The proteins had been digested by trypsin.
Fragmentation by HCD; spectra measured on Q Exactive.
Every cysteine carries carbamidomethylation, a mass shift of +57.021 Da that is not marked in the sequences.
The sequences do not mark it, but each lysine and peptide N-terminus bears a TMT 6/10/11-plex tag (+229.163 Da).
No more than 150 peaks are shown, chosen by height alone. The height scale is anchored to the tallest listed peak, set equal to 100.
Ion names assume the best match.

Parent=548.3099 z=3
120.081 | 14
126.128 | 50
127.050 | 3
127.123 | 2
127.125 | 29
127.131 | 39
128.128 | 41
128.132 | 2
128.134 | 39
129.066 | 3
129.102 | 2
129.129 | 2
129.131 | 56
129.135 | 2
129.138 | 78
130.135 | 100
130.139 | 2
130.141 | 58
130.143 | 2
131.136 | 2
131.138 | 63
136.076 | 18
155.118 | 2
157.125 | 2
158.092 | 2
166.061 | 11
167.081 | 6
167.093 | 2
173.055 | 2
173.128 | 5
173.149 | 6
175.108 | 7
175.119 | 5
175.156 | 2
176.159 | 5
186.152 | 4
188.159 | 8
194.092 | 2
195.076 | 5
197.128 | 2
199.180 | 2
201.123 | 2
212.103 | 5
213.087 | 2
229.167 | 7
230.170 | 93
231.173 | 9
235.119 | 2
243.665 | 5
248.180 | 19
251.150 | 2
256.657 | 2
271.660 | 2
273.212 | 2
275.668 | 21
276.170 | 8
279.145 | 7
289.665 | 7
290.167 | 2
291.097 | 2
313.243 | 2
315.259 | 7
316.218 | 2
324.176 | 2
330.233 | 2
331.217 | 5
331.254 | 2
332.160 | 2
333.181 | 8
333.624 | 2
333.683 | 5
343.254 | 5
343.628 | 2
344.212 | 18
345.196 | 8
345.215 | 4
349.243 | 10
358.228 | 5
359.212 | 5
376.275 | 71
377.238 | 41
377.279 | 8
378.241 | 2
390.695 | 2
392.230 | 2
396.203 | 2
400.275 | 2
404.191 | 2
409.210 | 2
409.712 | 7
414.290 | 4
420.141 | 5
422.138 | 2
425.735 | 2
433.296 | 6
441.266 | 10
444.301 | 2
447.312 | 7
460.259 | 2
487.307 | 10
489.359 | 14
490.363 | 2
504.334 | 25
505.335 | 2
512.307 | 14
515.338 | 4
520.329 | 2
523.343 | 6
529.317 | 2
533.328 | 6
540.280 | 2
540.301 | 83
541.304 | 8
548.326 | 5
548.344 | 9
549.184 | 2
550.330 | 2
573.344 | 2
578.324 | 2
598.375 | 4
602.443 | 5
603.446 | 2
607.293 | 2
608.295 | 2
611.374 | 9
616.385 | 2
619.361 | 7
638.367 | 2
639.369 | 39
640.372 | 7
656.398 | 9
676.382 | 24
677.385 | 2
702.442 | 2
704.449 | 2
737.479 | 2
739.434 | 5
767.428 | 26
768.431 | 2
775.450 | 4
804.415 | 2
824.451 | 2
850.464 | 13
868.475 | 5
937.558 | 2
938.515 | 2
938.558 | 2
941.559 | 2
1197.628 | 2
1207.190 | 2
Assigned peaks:
y1 +K	376.275
y2 +Q	504.334
y3 +D	619.361
y4 +G	676.382
y5 +V	775.450
b1 +F	377.238
b2 +Y	540.301
b3 +V	639.369
b4 +Q	767.428
b5 +T	868.475
y2-17	487.307
b5-18	850.464
a1	349.243
a2	512.307
a3	611.374
a4	739.434
GD internal	173.055
TV-28 internal	173.128
TV internal	201.123
F immonium	120.081
Y immonium	136.076
intact tag	230.170
tag reporter	126.128
tag reporter	127.123
tag reporter	127.125
tag reporter	127.131
tag reporter	128.128
tag reporter	128.132
tag reporter	128.134
tag reporter	129.129
tag reporter	129.131
tag reporter	129.135
tag reporter	129.138
tag reporter	130.135
tag reporter	130.139
tag reporter	130.141
tag reporter	130.143
tag reporter	131.136
tag reporter	131.138
intact tag+i	231.173
y1+i	377.279
b1+i	378.241
y2+i	505.335
b2+i	541.304
b3+i	640.372
y4+i	677.385
b4+i	768.431
Proposed peptide: FYVQTVGDQK, confident, 99%
PTMs: only the fixed ones
Formula: C70[13C]8H121N15[15N]2O21
Explained intensity: 73%
Bond coverage: 9 of 9
Residues the ladder does not order: none